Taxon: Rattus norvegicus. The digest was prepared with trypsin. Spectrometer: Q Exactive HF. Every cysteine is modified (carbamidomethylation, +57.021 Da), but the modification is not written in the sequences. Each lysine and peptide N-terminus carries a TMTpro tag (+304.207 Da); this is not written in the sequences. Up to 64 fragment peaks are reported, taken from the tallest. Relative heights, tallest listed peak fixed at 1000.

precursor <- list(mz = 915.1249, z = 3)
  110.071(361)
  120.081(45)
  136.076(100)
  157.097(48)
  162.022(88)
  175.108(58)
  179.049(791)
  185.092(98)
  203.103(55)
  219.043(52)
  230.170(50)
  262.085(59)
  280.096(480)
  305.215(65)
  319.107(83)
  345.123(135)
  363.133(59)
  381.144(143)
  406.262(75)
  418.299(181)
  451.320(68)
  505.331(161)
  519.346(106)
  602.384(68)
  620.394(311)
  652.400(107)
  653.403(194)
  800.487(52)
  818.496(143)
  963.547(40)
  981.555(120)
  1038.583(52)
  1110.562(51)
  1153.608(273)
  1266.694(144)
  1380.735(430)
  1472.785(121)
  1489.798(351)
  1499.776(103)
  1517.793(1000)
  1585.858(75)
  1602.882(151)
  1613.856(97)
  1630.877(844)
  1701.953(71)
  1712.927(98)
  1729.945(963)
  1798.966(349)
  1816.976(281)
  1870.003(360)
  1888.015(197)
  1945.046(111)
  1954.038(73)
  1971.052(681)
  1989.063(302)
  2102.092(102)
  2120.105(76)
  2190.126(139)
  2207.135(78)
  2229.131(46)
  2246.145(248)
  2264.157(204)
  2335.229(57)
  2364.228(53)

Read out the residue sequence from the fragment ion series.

Precursor neutral mass is 2742.353 Da (m/z 915.1249, charge state 3+).

The y ladder begins at 19.018 (water plus a proton) and is read from the C-terminus:
y1 179.049: +160.031 = C(+57.02)
y2 280.096: +101.047 = T
y3 381.144: +101.048 = T
From the final y ion to the full peptide (MH+): 2362.22 = an unread stretch

The b-ion series, read from the N-terminus, with a start of 1.007 (one proton):
b1 418.299: +417.292 = L/I with the terminal +304.21
b2 519.346: +101.047 = T
b3 620.394: +101.048 = T
b5 818.496: +198.102 = a gap that could be P + T
b6 981.555: +163.059 = Y
b7 1038.583: +57.028 = G
b8 1153.608: +115.025 = D
b9 1266.694: +113.086 = L/I
b10 1380.735: +114.041 = N
b11 1517.793: +137.058 = H
b12 1630.877: +113.084 = L/I
b13 1729.945: +99.068 = V
b14 1816.976: +87.031 = S
b15 1888.015: +71.039 = A
b16 1989.063: +101.048 = T
b17 2120.105: +131.042 = M
b18 2207.135: +87.030 = S
b19 2264.157: +57.022 = G

Across the two ladders, b 2264.157 to the complement of y 381.144: 99.07 = V

That gives LTT<gap 198.102>YGDLNHLVSATMSGVTTC; these steps do not settle the rest. Leu and Ile weigh the same, so both are written L.

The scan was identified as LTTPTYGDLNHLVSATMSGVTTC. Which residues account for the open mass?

PT accounts for the 198.102 gap (calc. 198.100).
The whole peptide comes to 2742.353 Da, against 2742.353 measured.

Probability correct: 99%
What each peak is: 110.071 -> imm H | 136.076 -> imm Y | 157.097 -> int(GV) | 175.108 -> int(TT-CO) | 179.049 -> y1 | 185.092 -> int(TT-H2O) | 203.103 -> int(TT) | 262.085 -> y2-H2O | 280.096 -> y2 | 305.215 -> intact tag | 363.133 -> y3-H2O | 381.144 -> y3 | 418.299 -> b1 | 519.346 -> b2 | 602.384 -> b3-H2O | 620.394 -> b3 | 800.487 -> b5-H2O | 818.496 -> b5 | 963.547 -> b6-H2O | 981.555 -> b6 | 1038.583 -> b7 | 1153.608 -> b8 | 1266.694 -> b9 | 1380.735 -> b10 | 1489.798 -> a11 | 1499.776 -> b11-H2O | 1517.793 -> b11 | 1602.882 -> a12 | 1613.856 -> b12-NH3 | 1630.877 -> b12 | 1701.953 -> a13 | 1712.927 -> b13-NH3 | 1729.945 -> b13 | 1798.966 -> b14-H2O | 1816.976 -> b14 | 1870.003 -> b15-H2O | 1888.015 -> b15 | 1971.052 -> b16-H2O | 1989.063 -> b16 | 2102.092 -> b17-H2O | 2120.105 -> b17 | 2190.126 -> b18-NH3 | 2207.135 -> b18 | 2246.145 -> b19-H2O | 2264.157 -> b19